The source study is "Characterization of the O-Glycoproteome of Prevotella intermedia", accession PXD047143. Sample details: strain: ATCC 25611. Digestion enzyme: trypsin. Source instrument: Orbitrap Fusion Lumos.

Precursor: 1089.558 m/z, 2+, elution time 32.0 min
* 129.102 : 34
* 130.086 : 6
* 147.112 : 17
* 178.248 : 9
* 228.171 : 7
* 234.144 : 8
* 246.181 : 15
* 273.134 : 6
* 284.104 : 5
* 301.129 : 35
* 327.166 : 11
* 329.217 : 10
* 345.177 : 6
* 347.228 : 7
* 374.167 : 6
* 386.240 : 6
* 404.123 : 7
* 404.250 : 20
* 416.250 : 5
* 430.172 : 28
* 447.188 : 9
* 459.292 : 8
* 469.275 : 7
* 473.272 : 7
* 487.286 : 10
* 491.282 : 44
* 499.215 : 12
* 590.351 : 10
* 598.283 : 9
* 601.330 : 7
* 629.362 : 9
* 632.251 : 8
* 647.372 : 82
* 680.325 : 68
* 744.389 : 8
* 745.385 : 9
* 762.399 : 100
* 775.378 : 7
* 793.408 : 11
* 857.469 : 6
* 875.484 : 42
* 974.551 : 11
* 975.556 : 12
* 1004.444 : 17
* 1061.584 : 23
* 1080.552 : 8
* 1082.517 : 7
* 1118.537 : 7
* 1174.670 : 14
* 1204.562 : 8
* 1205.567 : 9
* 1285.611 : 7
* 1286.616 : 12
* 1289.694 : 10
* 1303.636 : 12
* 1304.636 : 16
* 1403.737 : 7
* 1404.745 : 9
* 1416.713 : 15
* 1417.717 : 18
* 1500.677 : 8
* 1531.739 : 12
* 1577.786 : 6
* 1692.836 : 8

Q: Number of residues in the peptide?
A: Length: 21 residues.

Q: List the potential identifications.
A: KVTATNC[+57.0215]NDLSVIN[+0.9840]GVSGTVK - 0.99

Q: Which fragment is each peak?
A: 147.112 = y1, 246.181 = y2, 347.228 = y3, 404.250 = y4, 491.282 = y5, 590.351 = y6, 647.372 = y7, 762.399 = y8, 875.484 = y9, 974.551 = y10, 1061.584 = y11, 1174.670 = y12, 1289.694 = y13, 1403.737 = y14, 228.171 = b2, 329.217 = b3, 775.378 = b7, 1004.444 = b9, 1204.562 = b11, 1303.636 = b12, 1416.713 = b13, 1531.739 = b14, 129.102 = y1-H2O, 130.086 = y1-NH3, 386.240 = y4-H2O, 473.272 = y5-H2O, 629.362 = y7-H2O, 744.389 = y8-H2O, 857.469 = y9-H2O, 1285.611 = b12-H2O, 1080.552 = parent-H2O(2+), 345.177 = internal VSGT, 975.556 = y10+i, 1205.567 = b11+i, 1304.636 = b12+i, 1404.745 = y14+i, 1417.717 = b13+i

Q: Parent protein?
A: Peptidase (PIOMA14_II_0413, A0A0S3UN39), residues 41 to 61.